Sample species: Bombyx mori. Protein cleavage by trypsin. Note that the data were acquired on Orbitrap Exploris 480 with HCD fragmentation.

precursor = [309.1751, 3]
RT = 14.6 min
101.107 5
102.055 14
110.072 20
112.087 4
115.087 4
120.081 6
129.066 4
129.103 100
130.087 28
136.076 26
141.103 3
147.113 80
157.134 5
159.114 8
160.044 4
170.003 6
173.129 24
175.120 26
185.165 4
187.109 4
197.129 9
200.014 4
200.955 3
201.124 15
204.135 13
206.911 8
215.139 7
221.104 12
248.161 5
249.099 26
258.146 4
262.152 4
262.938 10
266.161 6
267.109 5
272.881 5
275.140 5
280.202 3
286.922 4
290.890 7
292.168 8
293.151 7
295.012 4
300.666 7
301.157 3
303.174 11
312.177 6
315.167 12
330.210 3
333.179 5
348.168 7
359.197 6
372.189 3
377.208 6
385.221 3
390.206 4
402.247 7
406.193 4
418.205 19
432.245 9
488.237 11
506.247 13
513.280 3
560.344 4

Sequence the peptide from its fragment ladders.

The precursor at m/z 309.1751, charge 3+, has a neutral mass of 924.503 Da.

y series read C-terminus first; origin at water plus a proton (19.018):
y1 147.113: +128.095 = K
y2 204.135: +57.022 = G
y3 333.179: +129.044 = E
y4 432.245: +99.066 = V
y5 560.344: +128.099 = K
Gap between the last y ion and the whole peptide (MH+): 365.17 = a gap (residues unknown)

That gives [gap 365.17]KVEGK; these steps do not settle the rest.

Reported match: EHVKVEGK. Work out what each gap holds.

- EHV: calculated 365.170, observed 365.17
The peptide's calculated mass is 924.503 Da.

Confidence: 99%
Explained peaks: 147.113: y1+; 204.135: y2+; 333.179: y3+; 432.245: y4+; 560.344: y5+; 330.210: y6++; 266.161: y7+++; 267.109: b2+; 390.206: b7++; 129.103: y1-H2O+; 130.087: y1-NH3+; 187.109: y2-NH3+; 315.167: y3-H2O+; 249.099: b2-H2O+; 348.168: b3-H2O+; 102.055: a1+; 303.174: precursor-H2O+++; 101.107: immonium K; 110.072: immonium H